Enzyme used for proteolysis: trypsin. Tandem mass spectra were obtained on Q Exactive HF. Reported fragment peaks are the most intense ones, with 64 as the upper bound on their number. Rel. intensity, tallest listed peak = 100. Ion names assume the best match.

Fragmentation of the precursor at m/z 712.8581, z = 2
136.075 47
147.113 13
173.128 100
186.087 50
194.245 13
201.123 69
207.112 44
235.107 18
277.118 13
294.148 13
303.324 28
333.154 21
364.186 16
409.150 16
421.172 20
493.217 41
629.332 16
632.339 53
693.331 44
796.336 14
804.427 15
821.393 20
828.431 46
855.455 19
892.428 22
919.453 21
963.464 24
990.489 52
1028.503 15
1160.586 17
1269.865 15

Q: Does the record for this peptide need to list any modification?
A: Yes. On the peptide: oxidation on M13.

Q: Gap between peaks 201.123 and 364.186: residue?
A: The interval measures 163.063 and matches tyrosine (Y), residue mass 163.063.

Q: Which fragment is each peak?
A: 147.11 = y1+; 294.15 = y2+; 632.34 = y6+; 804.43 = y8+; 919.45 = y9+; 990.49 = y10+; 201.12 = b2+; 364.19 = b3+; 277.12 = y2-NH3+; 855.46 = y9-CH4SO+; 1160.59 = y12-CH4SO+; 173.13 = a2+; 207.11 = int(YA-CO); 235.11 = int(YA); 421.17 = int(YAAD); 136.08 = Imm-Y

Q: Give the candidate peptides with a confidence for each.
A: TVYAADATGPAIM[Oxidation]K
Confidence in the match: near certain, 99%
Also possible: none
Apparently also in the isolation window: GQFEAAQSLGM[Oxidation]NR, 2+, precursor 712.83. Ions: 186.09 = b2+; 333.15 = b3+; 493.22 = y4+; 693.33 = y6+; 821.39 = y7+; 892.43 = y8+; 963.46 = y9+